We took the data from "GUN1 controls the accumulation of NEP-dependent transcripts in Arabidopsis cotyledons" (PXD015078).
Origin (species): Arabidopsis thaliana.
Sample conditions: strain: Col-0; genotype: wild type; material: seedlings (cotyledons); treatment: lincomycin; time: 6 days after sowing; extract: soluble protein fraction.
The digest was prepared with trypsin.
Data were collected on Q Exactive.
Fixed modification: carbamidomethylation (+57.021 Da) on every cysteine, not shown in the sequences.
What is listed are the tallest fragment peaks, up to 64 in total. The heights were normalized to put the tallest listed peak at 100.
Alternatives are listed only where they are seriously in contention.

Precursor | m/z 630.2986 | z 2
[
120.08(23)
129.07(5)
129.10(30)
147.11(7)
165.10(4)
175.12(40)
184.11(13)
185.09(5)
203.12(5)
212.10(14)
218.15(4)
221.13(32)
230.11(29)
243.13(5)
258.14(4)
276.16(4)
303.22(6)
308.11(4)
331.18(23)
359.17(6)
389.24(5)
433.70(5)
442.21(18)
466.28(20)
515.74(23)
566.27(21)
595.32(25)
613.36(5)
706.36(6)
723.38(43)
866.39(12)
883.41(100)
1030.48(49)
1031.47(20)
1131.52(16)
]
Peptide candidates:
* GATFCQEYKR: 0.99
Mods: only the fixed ones | Chemical formula: C54H82N16O17S | Calculated mass: 1258.5765 Da | Neutral mass: 1258.583 Da
Peak labels:
[
120.08(23) = imm(F)
129.07(5) = b2
129.10(30) = n/a
147.11(7) = n/a
165.10(4) = n/a
175.12(40) = y1
184.11(13) = n/a
185.09(5) = n/a
203.12(5) = n/a
212.10(14) = b3-H2O
218.15(4) = n/a
221.13(32) = n/a
230.11(29) = b3
243.13(5) = n/a
258.14(4) = n/a
276.16(4) = n/a
303.22(6) = y2
308.11(4) = internal FC
331.18(23) = n/a
359.17(6) = b4-H2O
389.24(5) = n/a
433.70(5) = y6-NH3++
442.21(18) = y6++
466.28(20) = y3
515.74(23) = y7++
566.27(21) = y8++
595.32(25) = y4
613.36(5) = n/a
706.36(6) = y5-NH3
723.38(43) = y5
866.39(12) = y6-NH3
883.41(100) = y6
1030.48(49) = y7
1031.47(20) = n/a
1131.52(16) = y8
]